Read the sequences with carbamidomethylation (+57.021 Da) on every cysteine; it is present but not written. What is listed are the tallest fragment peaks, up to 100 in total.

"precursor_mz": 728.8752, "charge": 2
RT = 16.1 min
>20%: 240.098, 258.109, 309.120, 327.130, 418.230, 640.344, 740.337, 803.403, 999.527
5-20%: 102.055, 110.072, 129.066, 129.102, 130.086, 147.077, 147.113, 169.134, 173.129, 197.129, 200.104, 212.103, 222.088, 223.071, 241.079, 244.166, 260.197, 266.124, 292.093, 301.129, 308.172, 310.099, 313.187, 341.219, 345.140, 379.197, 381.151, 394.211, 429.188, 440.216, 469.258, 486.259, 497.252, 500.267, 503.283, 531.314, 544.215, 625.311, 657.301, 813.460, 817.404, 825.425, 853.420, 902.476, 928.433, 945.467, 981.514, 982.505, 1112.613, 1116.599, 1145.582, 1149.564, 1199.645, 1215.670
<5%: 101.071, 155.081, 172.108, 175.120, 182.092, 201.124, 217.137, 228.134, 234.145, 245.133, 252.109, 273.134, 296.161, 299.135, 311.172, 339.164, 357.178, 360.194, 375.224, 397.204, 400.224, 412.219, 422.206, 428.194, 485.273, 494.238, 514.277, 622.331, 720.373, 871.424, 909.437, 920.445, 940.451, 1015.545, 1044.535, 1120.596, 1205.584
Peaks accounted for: 147.113 (y1 +K), 260.197 (y2 +L), 375.224 (y3 +D), 503.283 (y4 +Q), 640.344 (y5 +H), 803.403 (y6 +Y), 902.476 (y7 +V), 999.527 (y8 +P), 500.267 (y8++), 1112.613 (y9 +L), 1199.645 (y10 +S), 258.109 (b2 +EQ), 345.140 (b3 +S), 817.404 (b7), 129.102 (y1-H2O), 130.086 (y1-NH3), 485.273 (y4-H2O), 486.259 (y4-NH3), 622.331 (y5-H2O), 981.514 (y8-H2O), 982.505 (y8-NH3), 240.098 (b2-H2O), 241.079 (b2-NH3), 327.130 (b3-H2O), 440.216 (b4-H2O), 102.055 (a1), 169.134 (int(PV-CO)), 173.129 (int(SL-CO)), 197.129 (int(PV)), 201.124 (int(SL)), 266.124 (int(HQ)), 273.134 (int(YH-CO)), 301.129 (int(YH)), 357.178 (int(QDL)), 360.194 (int(PVY)), 381.151 (int(HQD)), 429.188 (int(YHQ)), 494.238 (int(HQDL)), 497.252 (int(PVYH)), 544.215 (int(YHQD)), 625.311 (int(PVYHQ)), 740.337 (int(PVYHQD)), 101.071 (imm(Q)), 110.072 (imm(H))
Peptide call: EQSLPVYHQDLK 99%
Explained intensity: 62% | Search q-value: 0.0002 | Protein's organism: Vibrio cholerae | Precursor neutral mass: 1455.736 Da | Order not shown by the fragments: E1-Q2
Looks chimeric with: QAITVQGNDLPSSK, charge 2, m/z 729.38; its peaks: 200.104 (b2), 234.145 (y2), 313.187 (b3), 418.230 (y4), 531.314 (y5), 945.467 (y9), 1044.535 (y10), 1145.582 (y11)

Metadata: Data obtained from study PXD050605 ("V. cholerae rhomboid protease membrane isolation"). The origin of the sample is Vibrio cholerae O1 biovar El Tor str. N16961. The protein sample was treated with trypsin for digestion. MS instrument: Orbitrap Fusion Lumos.